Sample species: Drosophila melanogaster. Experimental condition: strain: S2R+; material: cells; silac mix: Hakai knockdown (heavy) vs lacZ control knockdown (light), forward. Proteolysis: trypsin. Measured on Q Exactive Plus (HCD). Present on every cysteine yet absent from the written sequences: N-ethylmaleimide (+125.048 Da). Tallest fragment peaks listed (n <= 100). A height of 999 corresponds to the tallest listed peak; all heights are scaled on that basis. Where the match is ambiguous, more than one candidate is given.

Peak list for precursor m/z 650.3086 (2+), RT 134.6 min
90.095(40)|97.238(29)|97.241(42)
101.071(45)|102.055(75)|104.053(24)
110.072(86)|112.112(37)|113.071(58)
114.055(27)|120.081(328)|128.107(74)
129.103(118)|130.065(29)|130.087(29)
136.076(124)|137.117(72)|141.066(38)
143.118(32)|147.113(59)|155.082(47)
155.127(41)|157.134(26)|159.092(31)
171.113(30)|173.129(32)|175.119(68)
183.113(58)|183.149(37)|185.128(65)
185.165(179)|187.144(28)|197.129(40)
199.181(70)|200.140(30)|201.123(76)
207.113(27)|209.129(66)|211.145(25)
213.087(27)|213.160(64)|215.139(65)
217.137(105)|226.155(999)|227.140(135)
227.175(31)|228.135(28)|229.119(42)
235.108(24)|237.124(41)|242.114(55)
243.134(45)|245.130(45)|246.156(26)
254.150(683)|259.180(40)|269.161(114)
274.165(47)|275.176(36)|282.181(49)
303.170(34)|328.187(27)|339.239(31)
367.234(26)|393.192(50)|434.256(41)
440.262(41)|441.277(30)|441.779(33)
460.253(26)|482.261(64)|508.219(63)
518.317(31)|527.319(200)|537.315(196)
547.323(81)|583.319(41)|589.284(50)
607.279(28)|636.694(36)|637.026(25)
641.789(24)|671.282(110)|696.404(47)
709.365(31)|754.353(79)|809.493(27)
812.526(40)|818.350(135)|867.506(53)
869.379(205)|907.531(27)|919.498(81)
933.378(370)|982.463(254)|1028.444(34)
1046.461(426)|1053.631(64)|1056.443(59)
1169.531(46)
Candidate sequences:
  (+26)-NIIDFYDM(ox)AR | 80%
Measured neutral mass: 1298.603 Da
Ion assignments: a2 at 226.155, b2 at 254.150, y8 at 1046.461, y7 at 933.378, immonium F at 120.081, y8-CH4SO at 982.463, y7-CH4SO at 869.379, y6 at 818.350, immonium Y at 136.076, y5 at 671.282, y6-CH4SO at 754.353, ID-CO internal at 201.123, II-CO internal at 199.181, y1 at 175.119, b4 at 482.261, y4 at 508.219, a1 at 113.071, y3 at 393.192, ID internal at 229.119, b2-NH3 at 237.124, b1 at 141.066, y8-H2O at 1028.444, II internal at 227.175, a3 at 339.239, y5-CH4SO at 607.279, b3 at 367.234, y2 at 246.156, p-NH3 2+ at 641.789, immonium M at 104.053